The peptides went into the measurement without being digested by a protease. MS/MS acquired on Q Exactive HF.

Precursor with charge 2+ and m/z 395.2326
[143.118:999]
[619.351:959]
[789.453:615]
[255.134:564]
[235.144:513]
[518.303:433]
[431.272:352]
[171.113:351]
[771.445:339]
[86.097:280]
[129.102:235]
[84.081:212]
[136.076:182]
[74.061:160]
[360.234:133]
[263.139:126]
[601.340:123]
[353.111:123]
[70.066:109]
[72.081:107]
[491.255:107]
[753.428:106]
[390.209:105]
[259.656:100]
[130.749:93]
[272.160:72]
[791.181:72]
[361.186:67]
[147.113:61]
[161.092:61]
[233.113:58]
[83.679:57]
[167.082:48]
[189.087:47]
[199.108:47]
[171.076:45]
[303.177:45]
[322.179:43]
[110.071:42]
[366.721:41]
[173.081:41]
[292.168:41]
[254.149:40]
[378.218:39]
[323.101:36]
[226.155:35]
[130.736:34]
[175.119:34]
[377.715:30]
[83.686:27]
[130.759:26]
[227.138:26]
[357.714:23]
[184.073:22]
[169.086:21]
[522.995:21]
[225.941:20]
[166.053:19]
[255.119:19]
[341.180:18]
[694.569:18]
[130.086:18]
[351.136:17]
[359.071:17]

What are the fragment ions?
y1 +K (147.113), y3 +GR (360.234), y4 +A (431.272), y5 +S (518.303), y5++ (259.656), y6 +T (619.351), y7++ +L (366.721), b2 +GL (171.113), b3 +T (272.160), b7++ (322.179), y1-H2O (129.102), y1-NH3 (130.086), y6-H2O (601.340), y7-H2O++ (357.714), b3-H2O (254.149), b4-H2O (341.180), a2 (143.118), precursor (789.453), int. TS-CO (161.092), int. TS-H2O (171.076), int. TS (189.087), imm. T (74.061), imm. K-NH3 (84.081), imm. L/I (86.097)

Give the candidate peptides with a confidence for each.
1) GLTSAGRK (confidence 99%)

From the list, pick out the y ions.
y1, y3, y4, y5, y6 and y7.

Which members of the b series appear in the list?
b2, b3 and b7.